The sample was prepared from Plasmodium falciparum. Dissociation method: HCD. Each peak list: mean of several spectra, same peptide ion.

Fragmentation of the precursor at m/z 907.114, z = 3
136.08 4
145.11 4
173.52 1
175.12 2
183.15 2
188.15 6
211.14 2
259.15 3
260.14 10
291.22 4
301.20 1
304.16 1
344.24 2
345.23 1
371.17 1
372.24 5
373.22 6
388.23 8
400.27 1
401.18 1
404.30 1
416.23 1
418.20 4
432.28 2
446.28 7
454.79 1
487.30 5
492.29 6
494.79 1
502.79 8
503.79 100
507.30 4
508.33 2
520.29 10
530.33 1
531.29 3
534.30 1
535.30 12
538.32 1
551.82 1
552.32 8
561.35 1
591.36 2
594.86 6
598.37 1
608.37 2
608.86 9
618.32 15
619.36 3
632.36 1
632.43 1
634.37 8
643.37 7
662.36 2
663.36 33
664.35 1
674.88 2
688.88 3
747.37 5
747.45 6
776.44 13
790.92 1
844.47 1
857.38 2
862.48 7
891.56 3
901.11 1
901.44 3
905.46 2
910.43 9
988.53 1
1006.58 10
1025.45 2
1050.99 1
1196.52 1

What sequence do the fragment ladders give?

With a charge of 3+, the precursor at m/z 907.114 amounts to 2718.320 Da as a neutral molecule.

y ladder (C-terminus first), start = water + proton (19.018):
y1 175.12: +156.10 = R
y2 304.16: +129.04 = E
y3 418.20: +114.04 = N
y4 531.29: +113.09 = L/I
y5 618.32: +87.03 = S
y6 747.37: +129.05 = E
y7 910.43: +163.06 = Y
y8 1025.45: +115.02 = D
y10 1196.52: +171.07 = possibly G + N
Gap from the last y ion to MH+: 1522.81 = an unresolved gap

b series | from N-terminus | start H+ (1.007):
b1 260.14: +259.13 = D with the terminal +144.10
b2 373.22: +113.08 = L/I
b3 520.29: +147.07 = F
b4 619.36: +99.07 = V
b5 891.56: +272.20 = K(+144.10)
b6 1006.58: +115.02 = D

From b 1006.58, y 1196.52 and the neutral mass: 517.23 = an unresolved gap

Combined: [iTRAQ4plex]-DLFVK[iTRAQ4plex]D[517.23][171.07]DYESLNER. These steps give only the mass of each gap. I and L are not distinguished.

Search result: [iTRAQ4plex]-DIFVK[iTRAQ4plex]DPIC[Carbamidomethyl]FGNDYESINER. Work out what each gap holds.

The gap of 517.23 is PIC[Carbamidomethyl]F, calculated 517.236.
The gap of 171.07 is GN, calculated 171.064.
Whole peptide: calculated 2718.320 Da, measured 2718.320.

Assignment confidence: 99%
What each peak is: 136.08 is Y immonium, 145.11 is whole tag, 175.12 is y1+, 183.15 is PI-CO internal, 211.14 is PI internal, 260.14 is b1+, 304.16 is y2+, 345.23 is a2+, 371.17 is PIC[Carbamidomethyl] internal, 373.22 is b2+, 388.23 is K[iTRAQ4plex]D internal, 401.18 is y3-NH3+, 418.20 is y3+, 446.28 is b5++, 487.30 is VK[iTRAQ4plex]D internal, 492.29 is a3+, 494.79 is b6-H2O++, 503.79 is b6++, 520.29 is b3+, 531.29 is y4+, 552.32 is b7++, 591.36 is a4+, 598.37 is K[iTRAQ4plex]DPI internal, 608.86 is b8++, 618.32 is y5+, 619.36 is b4+, 632.43 is IFVK[iTRAQ4plex] internal, 634.37 is FVK[iTRAQ4plex]D internal, 688.88 is b9++, 747.37 is y6+, 790.92 is b11++, 857.38 is y14++, 891.56 is b5+, 901.11 is p-H2O+++, 901.44 is p-NH3+++, 905.46 is b13++, 910.43 is y7+, 1006.58 is b6+, 1025.45 is y8+, 1050.99 is y16++, 1196.52 is y10+